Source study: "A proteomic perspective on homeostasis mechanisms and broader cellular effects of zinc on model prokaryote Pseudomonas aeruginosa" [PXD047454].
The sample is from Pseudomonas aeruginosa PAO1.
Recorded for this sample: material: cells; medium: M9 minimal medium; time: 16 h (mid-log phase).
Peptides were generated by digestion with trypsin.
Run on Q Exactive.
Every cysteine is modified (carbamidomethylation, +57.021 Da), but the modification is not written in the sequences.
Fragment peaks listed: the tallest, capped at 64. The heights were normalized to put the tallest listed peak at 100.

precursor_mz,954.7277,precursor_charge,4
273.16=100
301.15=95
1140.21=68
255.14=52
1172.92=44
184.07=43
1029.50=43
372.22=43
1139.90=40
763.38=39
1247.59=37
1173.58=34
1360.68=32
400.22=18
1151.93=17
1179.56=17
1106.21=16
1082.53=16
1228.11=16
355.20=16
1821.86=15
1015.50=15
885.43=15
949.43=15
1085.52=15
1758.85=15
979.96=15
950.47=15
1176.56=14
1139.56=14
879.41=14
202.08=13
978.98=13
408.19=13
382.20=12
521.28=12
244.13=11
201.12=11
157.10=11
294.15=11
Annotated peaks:
* 294.15 = y2 +M(+15.99)K
* 408.19 = y3 +N
* 521.28 = y4 +L
* 763.38 = y7 +NGA
* 949.43 = y9 +AD
* 1176.56 = y11 +NL
* 1247.59 = y12 +A
* 1360.68 = y13 +I
* 1139.56 = y32+++
* 202.08 = b3 +GSG
* 301.15 = b4 +V
* 400.22 = b5 +V
* 885.43 = y9-CH4SO
* 184.07 = b3-H2O
* 382.20 = b5-H2O
* 1015.50 = b20-H2O++
* 273.16 = a4
* 372.22 = a5
* 950.47 = precursor-NH3++++
* 244.13 = SGV internal
* 1139.90 = y32+++ isotope
Sequence: GSGVVTAADIQLDHDVEIINGDHVIANLADNGALNM(+15.99)K
Match confidence: high
Other possibilities: none
Modified residues: oxidation on M36
Chemical formula: C161H263N47O58S
Theoretical neutral mass: 3814.8796 Da
Error: +0.6 ppm
Bonds covered: 11 of 36
Protein's organism: Pseudomonas aeruginosa
Order not shown by the fragments: G1-G3, T6-V24, N27-L28, A29-D30, N31-A33, M36-K37